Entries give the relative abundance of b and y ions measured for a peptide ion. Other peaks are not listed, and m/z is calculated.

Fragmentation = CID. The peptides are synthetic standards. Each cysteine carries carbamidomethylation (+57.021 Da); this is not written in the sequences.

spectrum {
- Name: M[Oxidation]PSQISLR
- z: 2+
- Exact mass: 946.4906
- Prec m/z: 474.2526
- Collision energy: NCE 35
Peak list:
175.12 : 13 = y1,
245.10 : 50 = b2,
288.20 : 17 = y2,
332.13 : 9 = b3,
352.21 : 6 = y6 2+,
375.24 : 100 = y3,
400.73 : 15 = y7 2+,
460.19 : 15 = b4,
488.32 : 44 = y4,
573.27 : 14 = b5,
616.38 : 45 = y5,
660.30 : 3 = b6,
703.41 : 94 = y6,
773.39 : 5 = b7,
800.46 : 20 = y7
}

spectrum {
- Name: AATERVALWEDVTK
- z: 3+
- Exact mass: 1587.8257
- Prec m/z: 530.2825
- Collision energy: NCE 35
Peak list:
147.11 : 1 = y1,
174.12 : 1 = y3 2+,
231.63 : 1 = y4 2+,
244.13 : 2 = b3,
248.16 : 5 = y2,
265.14 : 8 = b5 2+,
296.15 : 2 = y5 2+,
314.67 : 4 = b6 2+,
347.23 : 9 = y3,
350.19 : 22 = b7 2+,
373.17 : 1 = b4,
389.19 : 51 = y6 2+,
406.73 : 56 = b8 2+,
445.73 : 33 = y7 2+,
462.26 : 18 = y4,
481.25 : 11 = y8 2+,
529.27 : 1 = b5,
530.79 : 1 = y9 2+,
564.30 : 11 = b10 2+,
591.30 : 56 = y5,
608.84 : 9 = y10 2+,
621.81 : 10 = b11 2+,
628.34 : 9 = b6,
671.34 : 7 = b12 2+,
673.36 : 21 = y11 2+,
699.38 : 20 = b7,
723.88 : 92 = y12 2+,
759.40 : 8 = y13 2+,
777.38 : 100 = y6,
812.46 : 19 = b8,
890.46 : 23 = y7,
961.50 : 4 = y8,
998.54 : 1 = b9,
1060.57 : 1 = y9,
1242.61 : 1 = b11
}

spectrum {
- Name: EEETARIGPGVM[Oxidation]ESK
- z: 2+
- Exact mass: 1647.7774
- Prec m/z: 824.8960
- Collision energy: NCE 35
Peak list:
234.14 : 13 = y2,
259.09 : 3 = b2,
363.19 : 10 = y3,
382.19 : 1 = y7 2+,
388.14 : 6 = b3,
410.70 : 2 = y8 2+,
415.21 : 1 = b7 2+,
443.72 : 2 = b8 2+,
467.24 : 2 = y9 2+,
489.18 : 2 = b4,
492.24 : 9 = b9 2+,
510.22 : 55 = y4,
545.29 : 10 = y10 2+,
560.22 : 3 = b5,
570.29 : 6 = b11 2+,
580.81 : 6 = y11 2+,
609.29 : 14 = y5,
631.33 : 64 = y12 2+,
643.81 : 4 = b12 2+,
666.31 : 10 = y6,
695.85 : 100 = y13 2+,
708.33 : 5 = b13 2+,
716.32 : 100 = b6,
751.84 : 22 = b14 2+,
760.37 : 88 = y14 2+,
763.37 : 69 = y7,
820.39 : 1 = y8,
829.41 : 22 = b7,
886.43 : 85 = b8,
933.47 : 41 = y9,
983.48 : 6 = b9,
1040.50 : 17 = b10,
1089.57 : 22 = y10,
1139.57 : 94 = b11,
1160.61 : 16 = y11,
1261.66 : 7 = y12,
1286.60 : 22 = b12,
1390.70 : 3 = y13,
1415.65 : 56 = b13,
1502.68 : 16 = b14,
1519.74 : 2 = y14
}

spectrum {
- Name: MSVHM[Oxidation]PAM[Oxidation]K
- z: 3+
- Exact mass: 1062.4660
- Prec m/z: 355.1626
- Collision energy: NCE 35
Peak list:
147.11 : 1 = y1,
183.10 : 1 = y3 2+,
219.08 : 3 = b2,
228.11 : 1 = b4 2+,
231.62 : 1 = y4 2+,
294.15 : 1 = y2,
301.62 : 3 = b5 2+,
305.14 : 4 = y5 2+,
318.15 : 2 = b3,
365.19 : 1 = y3,
373.67 : 6 = y6 2+,
423.20 : 13 = y7 2+,
455.21 : 2 = b4,
459.19 : 1 = b8 2+,
462.24 : 4 = y4,
466.72 : 100 = y8 2+,
609.27 : 1 = y5,
699.30 : 1 = b6,
746.33 : 1 = y6,
770.33 : 1 = b7
}

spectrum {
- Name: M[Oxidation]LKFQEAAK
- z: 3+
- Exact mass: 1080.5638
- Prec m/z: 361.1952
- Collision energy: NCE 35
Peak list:
109.58 : 1 = y2 2+,
145.10 : 2 = y3 2+,
147.11 : 11 = y1,
195.11 : 1 = b3 2+,
209.62 : 1 = y4 2+,
218.15 : 13 = y2,
261.13 : 8 = b2,
268.65 : 3 = b4 2+,
273.65 : 4 = y5 2+,
289.19 : 37 = y3,
332.68 : 8 = b5 2+,
347.18 : 23 = y6 2+,
389.22 : 10 = b3,
397.20 : 21 = b6 2+,
411.23 : 100 = y7 2+,
418.23 : 52 = y4,
432.72 : 25 = b7 2+,
467.77 : 74 = y8 2+,
468.24 : 74 = b8 2+,
536.29 : 3 = b4,
546.29 : 3 = y5,
664.35 : 2 = b5,
693.36 : 7 = y6,
793.39 : 1 = b6,
821.45 : 1 = y7,
864.43 : 1 = b7,
935.47 : 1 = b8
}

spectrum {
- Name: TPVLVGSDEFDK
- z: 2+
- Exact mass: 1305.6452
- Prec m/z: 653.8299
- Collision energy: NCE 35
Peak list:
199.11 : 2 = b2,
262.14 : 2 = y2,
298.18 : 18 = b3,
409.21 : 9 = y3,
411.26 : 27 = b4,
448.70 : 1 = y8 2+,
505.25 : 1 = y9 2+,
510.33 : 33 = b5,
538.25 : 7 = y4,
554.78 : 5 = y10 2+,
567.35 : 4 = b6,
603.31 : 11 = y11 2+,
740.31 : 14 = y6,
769.41 : 4 = b8,
797.33 : 100 = y7,
896.40 : 71 = y8,
898.45 : 4 = b9,
1009.48 : 33 = y9,
1045.52 : 3 = b10,
1108.55 : 9 = y10,
1160.55 : 3 = b11,
1205.60 : 1 = y11
}

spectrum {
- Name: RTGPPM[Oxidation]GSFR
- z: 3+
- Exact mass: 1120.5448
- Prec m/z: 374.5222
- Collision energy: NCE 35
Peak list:
158.09 : 1 = b3 2+,
175.12 : 2 = y1,
205.11 : 1 = y3 2+,
206.62 : 16 = b4 2+,
233.62 : 2 = y4 2+,
255.15 : 56 = b5 2+,
258.16 : 11 = b2,
307.14 : 1 = y5 2+,
315.18 : 44 = b3,
322.19 : 6 = y2,
328.66 : 95 = b6 2+,
355.67 : 9 = y6 2+,
357.17 : 10 = b7 2+,
400.69 : 5 = b8 2+,
404.19 : 7 = y7 2+,
409.22 : 7 = y3,
412.23 : 23 = b4,
432.71 : 10 = y8 2+,
466.24 : 100 = y4,
483.23 : 1 = y9 2+,
509.28 : 1 = b5,
613.28 : 18 = y5,
656.32 : 2 = b6,
710.33 : 13 = y6,
713.34 : 1 = b7,
800.37 : 1 = b8
}